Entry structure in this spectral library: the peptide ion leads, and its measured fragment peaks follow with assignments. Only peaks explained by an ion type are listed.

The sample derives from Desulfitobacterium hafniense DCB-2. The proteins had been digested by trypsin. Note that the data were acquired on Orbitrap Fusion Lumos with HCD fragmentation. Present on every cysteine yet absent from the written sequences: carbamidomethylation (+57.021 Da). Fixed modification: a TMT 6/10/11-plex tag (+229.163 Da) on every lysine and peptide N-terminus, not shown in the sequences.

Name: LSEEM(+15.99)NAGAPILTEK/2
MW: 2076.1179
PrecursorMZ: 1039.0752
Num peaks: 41
183.150 13 int(PI-CO)
211.145 12 int(PI)
230.172 100 tag ion
315.262 23 a1+
324.230 5 int(PIL)
343.257 24 b1+
376.279 41 y1+
402.295 4 a2+
430.290 16 b2+
505.323 21 y2+
531.338 17 a3+
541.322 3 b3-H2O+
559.333 28 b3+
606.371 32 y3+
660.381 20 a4+
688.377 31 b4+
719.455 24 y4+
771.413 13 b5-CH4SO+
815.423 3 y13-H2O++
885.458 19 b6-CH4SO+
911.582 5 y6-H2O+
929.593 49 y6+
949.455 4 b6+
956.496 16 b7-CH4SO+
1000.631 8 y7+
1007.075 3 prec-CH4SO++
1013.516 29 b8-CH4SO+
1057.652 11 y8+
1058.655 13 y8+ iso1
1077.514 4 b8+
1078.519 5 b8+ iso1
1084.554 28 b9-CH4SO+
1085.556 28 b9-CH4SO+ iso1
1128.691 5 y9+
1129.694 6 y9+ iso1
1148.553 6 b9+
1149.557 6 b9+ iso1
1242.734 4 y10+
1243.733 5 y10+ iso1
1294.692 4 b11-CH4SO+
1295.695 6 b11-CH4SO+ iso1
ID confidence: confident

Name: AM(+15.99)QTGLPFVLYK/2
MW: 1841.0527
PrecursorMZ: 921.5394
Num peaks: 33
136.076 4 Y immonium
230.171 73 tag ion
273.214 21 a1+
301.209 25 b1+
344.199 19 int(PFV)
376.278 49 y1+
384.247 16 b2-CH4SO+
448.246 5 b2+
457.283 9 int(LPFV)
512.306 19 b3-CH4SO+
539.342 54 y2+
576.304 4 b3+
613.354 14 b4-CH4SO+
652.427 39 y3+
670.376 52 b5-CH4SO+
677.355 5 b4+
734.375 18 b5+
751.496 17 y4+
783.461 66 b6-CH4SO+
819.465 13 a6+
847.459 20 b6+
889.539 61 prec-CH4SO++
898.565 7 y5+
995.617 100 y6+
1027.583 27 b8-CH4SO+
1108.701 6 y7+
1126.651 18 b9-CH4SO+
1165.725 20 y8+
1190.649 6 b9+
1239.735 11 b10-CH4SO+
1266.773 9 y9+
1402.798 4 b11-CH4SO+
1477.867 7 y11-CH4SO+
ID confidence: confident

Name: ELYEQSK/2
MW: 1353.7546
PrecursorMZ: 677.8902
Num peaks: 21
136.077 9 Y immonium
230.172 100 tag ion
331.221 23 a1+
359.216 40 b1+
376.279 39 y1+
444.306 10 a2+
463.312 21 y2+
472.301 30 b2+
591.371 17 y3+
607.370 5 a3+
635.365 15 b3+
668.885 6 prec-H2O++
702.403 5 y4-H2O+
720.414 14 y4+
736.412 5 a4+
764.408 21 b4+
864.469 5 a5+
883.478 20 y5+
892.465 11 b5+
979.498 8 b6+
996.561 15 y6+
ID confidence: confident